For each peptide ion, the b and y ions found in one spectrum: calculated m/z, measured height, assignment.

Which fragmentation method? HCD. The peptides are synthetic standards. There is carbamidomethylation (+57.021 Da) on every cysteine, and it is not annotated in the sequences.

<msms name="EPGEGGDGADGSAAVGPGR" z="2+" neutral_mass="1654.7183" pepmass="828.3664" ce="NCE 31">
<mz>175.12 227.10 284.12 329.19 386.21 386.21 485.28 556.32 627.36 714.39 763.85 771.41 886.44 957.47 1014.50 1129.52 1186.54 1243.57 1372.61 1429.63</mz>
<intensity>76 38 91 161 999 999 236 195 143 69 431 465 410 137 465 169 231 525 44 126</intensity>
<ion>"y1" "b2" "b3" "y3" "y9 2+" "y4" "y5" "y6" "y7" "y8" "y18 2+" "y9" "y10" "y11" "y12" "y13" "y14" "y15" "y16" "y17"</ion>
</msms>

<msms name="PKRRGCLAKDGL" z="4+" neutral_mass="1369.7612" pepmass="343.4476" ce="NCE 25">
<mz>132.10 189.12 252.47 290.17 313.85 378.21 394.89 413.90 425.24 432.25 434.75 470.27 503.28 534.32</mz>
<intensity>102 46 23 146 108 116 159 999 400 422 244 211 304 254</intensity>
<ion>"y1" "y2" "b6 3+" "b7 3+" "b8 3+" "b6 2+" "b10 3+" "b11 3+" "y11 3+" "y4" "b7 2+" "b8 2+" "y5" "b9 2+"</ion>
</msms>

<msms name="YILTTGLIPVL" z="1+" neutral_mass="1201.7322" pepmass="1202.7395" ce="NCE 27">
<mz>277.15 328.22 390.24 441.31 491.29 649.36 712.46 762.44 875.52</mz>
<intensity>192 293 230 80 99 713 109 999 317</intensity>
<ion>"b2" "y3" "b3" "y4" "b4" "b6" "y7" "b7" "b8"</ion>
</msms>

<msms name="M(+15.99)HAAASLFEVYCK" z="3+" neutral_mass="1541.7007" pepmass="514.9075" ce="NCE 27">
<mz>147.11 285.10 285.14 293.13 307.14 349.66 349.67 356.14 423.20 423.20 427.18 470.21 479.74 487.72 498.21 569.28 585.24 698.32 698.33 845.39 845.40 974.44 1073.51</mz>
<intensity>59 50 27 25 223 35 35 65 177 177 70 425 10 24 145 557 341 999 999 515 515 103 10</intensity>
<ion>"y1" "b2" "y4 2+" "b6 2+" "y2" "y5 2+" "b7 2+" "b3" "y6 2+" "b8 2+" "b4" "y3" "y7 2+" "b9 2+" "b5" "y4" "b6" "y5" "b7" "y6" "b8" "b9" "b10"</ion>
</msms>

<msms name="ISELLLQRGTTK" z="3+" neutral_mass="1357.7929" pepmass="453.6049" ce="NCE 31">
<mz>147.11 201.12 248.16 330.17 345.70 402.24 406.23 443.25 458.78 515.32 556.33 562.33 579.85 623.36 690.39 803.47 916.56 1029.64</mz>
<intensity>169 120 57 182 17 70 32 55 149 283 27 48 322 999 119 209 125 42</intensity>
<ion>"y1" "b2" "y2" "b3" "y6 2+" "y7 2+" "y4" "b4" "y8 2+" "y9 2+" "b10 2+" "y5" "y10 2+" "y11 2+" "y6" "y7" "y8" "y9"</ion>
</msms>

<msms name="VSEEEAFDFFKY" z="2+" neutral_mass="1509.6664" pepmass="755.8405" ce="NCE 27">
<mz>182.08 187.11 310.18 316.15 445.19 457.24 533.75 574.24 598.27 604.31 645.27 662.79 665.30 706.31 719.34 792.34 866.41 907.37 937.45 1054.44 1066.49 1195.53 1201.50 1324.57 1411.61</mz>
<intensity>238 660 999 165 272 431 9 205 22 473 203 48 28 89 629 82 781 154 904 146 756 730 82 624 797</intensity>
<ion>"y1" "b2" "y2" "b3" "b4" "y3" "y8 2+" "b5" "y9 2+" "y4" "b6" "y10 2+" "b11 2+" "y11 2+" "y5" "b7" "y6" "b8" "y7" "b9" "y8" "y9" "b10" "y10" "y11"</ion>
</msms>

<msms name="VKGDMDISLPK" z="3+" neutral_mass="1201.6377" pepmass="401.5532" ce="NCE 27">
<mz>147.11 200.61 222.64 228.17 244.17 266.13 279.19 285.19 323.65 357.25 400.22 402.22 444.28 528.77 531.26 552.29 557.37 646.29 672.39 759.37 803.43 846.40 975.48</mz>
<intensity>120 28 19 61 999 14 24 5 99 123 129 106 683 72 53 48 155 665 89 31 5 19 4</intensity>
<ion>"y1" "b4 2+" "y4 2+" "b2" "y2" "b5 2+" "y5 2+" "b3" "b6 2+" "y3" "b4" "y7 2+" "y4" "b10 2+" "b5" "y10 2+" "y5" "b6" "y6" "b7" "y7" "b8" "y9"</ion>
</msms>

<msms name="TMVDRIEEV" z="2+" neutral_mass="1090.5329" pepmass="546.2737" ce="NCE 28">
<mz>118.09 233.10 247.13 332.16 603.29 645.36 716.38 760.38 845.42 859.45 974.46 990.49</mz>
<intensity>156 236 31 22 52 38 59 206 190 999 158 73</intensity>
<ion>"y1" "b2" "y2" "b3" "b5" "y5" "b6" "y6" "b7" "y7" "b8" "y8"</ion>
</msms>

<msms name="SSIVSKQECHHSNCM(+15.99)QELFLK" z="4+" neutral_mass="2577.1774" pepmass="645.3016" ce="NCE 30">
<mz>147.11 175.07 260.20 288.16 387.22 407.27 462.75 520.35 542.76 552.24 643.94 647.30 649.39 686.95 702.32 711.83 731.33 747.84 764.35 777.45 780.36 802.05 827.86 831.06 860.37 901.37 924.49 988.92 1029.92 1096.49</mz>
<intensity>353 413 261 237 69 215 53 291 115 117 32 78 327 103 119 79 617 154 999 219 41 415 126 133 46 73 74 73 73 117</intensity>
<ion>"y1" "b2" "y2" "b3" "b4" "y3" "y7 2+" "y4" "y8 2+" "b14 3+" "b16 3+" "b11 2+" "y5" "b17 3+" "y16 3+" "y11 2+" "y17 3+" "b13 2+" "y18 3+" "y6" "y12 2+" "y19 3+" "b14 2+" "y20 3+" "y13 2+" "b15 2+" "y7" "y15 2+" "b17 2+" "y17 2+"</ion>
</msms>